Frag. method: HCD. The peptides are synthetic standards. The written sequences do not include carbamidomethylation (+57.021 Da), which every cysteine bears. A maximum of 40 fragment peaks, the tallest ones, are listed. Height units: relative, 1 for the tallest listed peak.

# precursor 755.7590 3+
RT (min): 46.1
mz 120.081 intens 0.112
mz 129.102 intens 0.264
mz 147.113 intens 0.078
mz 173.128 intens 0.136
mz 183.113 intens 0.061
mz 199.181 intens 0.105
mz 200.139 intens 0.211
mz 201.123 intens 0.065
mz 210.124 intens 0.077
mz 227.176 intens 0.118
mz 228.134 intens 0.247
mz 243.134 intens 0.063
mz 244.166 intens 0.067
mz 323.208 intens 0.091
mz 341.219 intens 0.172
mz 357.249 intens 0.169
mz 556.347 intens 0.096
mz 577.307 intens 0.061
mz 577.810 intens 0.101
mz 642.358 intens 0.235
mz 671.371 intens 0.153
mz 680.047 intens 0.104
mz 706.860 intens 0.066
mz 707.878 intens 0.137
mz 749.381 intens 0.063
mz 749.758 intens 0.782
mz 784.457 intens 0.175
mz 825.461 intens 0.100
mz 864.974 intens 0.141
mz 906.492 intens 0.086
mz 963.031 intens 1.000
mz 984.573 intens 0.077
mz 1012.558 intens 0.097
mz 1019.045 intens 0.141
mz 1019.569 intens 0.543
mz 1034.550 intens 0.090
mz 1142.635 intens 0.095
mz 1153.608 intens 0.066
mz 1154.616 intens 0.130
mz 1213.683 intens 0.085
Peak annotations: y(1)+ +K (147.113), y(3)+ +PL (357.249), y(5)+ +AQ (556.347), y(6)+ +D (671.371), y(7)+ +L (784.457), y(9)+ +SL (984.573), y(11)+ +SA (1142.635), y(12)+ +A (1213.683), y(16)++ (864.974), y(18)++ +PV (963.031), y(18)+++ (642.358), y(19)++ +L (1019.569), y(19)+++ (680.047), b(2)+ +QV (228.134), b(3)+ +L (341.219), y(1)-H2O+ (129.102), b(2)-H2O+ (210.124), b(3)-H2O+ (323.208), b(8)-H2O+ (906.492), a(2)+ (200.139), precursor-H2O+++ (749.758), internal SL-CO (173.128), internal SL-H2O (183.113), internal LL-CO (199.181), internal SL (201.123), internal LL (227.176)
Potential peptides:
1. QVLPVCNLKASASLLDAQPLK, very high
PTMs: only the fixed ones
Monoisotopic mass: 2264.2562 Da
Intensity explained: 81%
Bond coverage: 11 of 20
Neutral mass: 2264.255 Da
Order taken from the database: Q1-V2, P4-V5, C6-K9, S11-A12, S13-L14, A17-Q18, P19-L20